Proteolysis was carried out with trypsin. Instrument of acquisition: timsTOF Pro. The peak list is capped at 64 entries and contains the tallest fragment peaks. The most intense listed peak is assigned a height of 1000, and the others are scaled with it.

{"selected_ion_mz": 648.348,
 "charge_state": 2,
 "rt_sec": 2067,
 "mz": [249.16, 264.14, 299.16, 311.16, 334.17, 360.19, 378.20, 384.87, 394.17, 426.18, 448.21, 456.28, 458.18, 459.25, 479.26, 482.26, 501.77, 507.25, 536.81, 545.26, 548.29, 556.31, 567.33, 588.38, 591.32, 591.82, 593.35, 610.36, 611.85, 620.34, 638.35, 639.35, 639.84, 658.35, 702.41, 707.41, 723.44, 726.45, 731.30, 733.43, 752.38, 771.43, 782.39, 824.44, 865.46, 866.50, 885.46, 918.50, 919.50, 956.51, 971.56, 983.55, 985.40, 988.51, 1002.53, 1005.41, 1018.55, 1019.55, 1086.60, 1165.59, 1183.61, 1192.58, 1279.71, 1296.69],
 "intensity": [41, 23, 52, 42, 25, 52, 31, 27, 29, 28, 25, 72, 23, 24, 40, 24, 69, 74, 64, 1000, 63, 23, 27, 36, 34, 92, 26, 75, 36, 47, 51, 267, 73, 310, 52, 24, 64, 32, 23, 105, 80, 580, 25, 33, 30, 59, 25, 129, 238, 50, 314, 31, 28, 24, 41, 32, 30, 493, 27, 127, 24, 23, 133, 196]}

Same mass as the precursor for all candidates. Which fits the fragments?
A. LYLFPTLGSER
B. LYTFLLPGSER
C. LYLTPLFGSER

Best fit: B
Tally of matched b and y ions: 3 for A, 8 for B and 3 for C.

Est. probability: 99%
Peak identities: [(249.16, "a2"), (360.19, "b3-H2O"), (378.20, "b3"), (448.21, "y4"), (545.26, "y5"), (610.36, "a5"), (620.34, "b5-H2O"), (638.35, "b5"), (639.35, "precursor-H2O(2+)"), (639.84, "precursor-NH3(2+)"), (658.35, "y6"), (733.43, "b6-H2O"), (771.43, "y7"), (918.50, "y8"), (1019.55, "y9"), (1165.59, "y10-NH3")]